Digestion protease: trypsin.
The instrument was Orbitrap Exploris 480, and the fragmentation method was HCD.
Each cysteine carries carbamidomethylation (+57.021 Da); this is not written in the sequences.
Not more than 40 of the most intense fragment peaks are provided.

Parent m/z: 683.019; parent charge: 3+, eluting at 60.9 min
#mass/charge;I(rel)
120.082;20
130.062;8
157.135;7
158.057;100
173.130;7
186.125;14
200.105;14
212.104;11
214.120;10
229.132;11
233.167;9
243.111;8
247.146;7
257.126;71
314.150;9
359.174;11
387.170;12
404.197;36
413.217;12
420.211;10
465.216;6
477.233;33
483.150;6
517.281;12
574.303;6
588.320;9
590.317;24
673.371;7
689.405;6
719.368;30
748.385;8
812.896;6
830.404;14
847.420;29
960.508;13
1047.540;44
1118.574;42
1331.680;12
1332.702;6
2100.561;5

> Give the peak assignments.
[(420.21, "y4"), (477.23, "y5 +G"), (590.32, "y6 +L"), (719.37, "y7 +E"), (847.42, "y8 +Q"), (960.51, "y9 +L"), (1047.54, "y10 +S"), (1118.57, "y11 +A"), (1331.68, "y13 +NV"), (158.06, "b1 +[Carbamyl]-N"), (257.13, "b2 +V"), (404.20, "b3 +F"), (517.28, "b4 +I"), (588.32, "b5 +A"), (830.40, "y8-NH3"), (387.17, "b3-NH3"), (130.06, "a1"), (229.13, "a2"), (186.13, "internal NV-CO"), (200.11, "internal AQ"), (214.12, "internal NV"), (243.11, "internal QN"), (247.15, "internal VF"), (314.15, "internal AQN"), (413.22, "internal AQNV"), (120.08, "imm F")]

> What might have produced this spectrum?
[Carbamyl]-NVFIAQNVASLQELGGSEK (fairly confident, 90%)

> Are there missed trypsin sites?
No, none.

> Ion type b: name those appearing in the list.
b1, b2, b3, b4 and b5.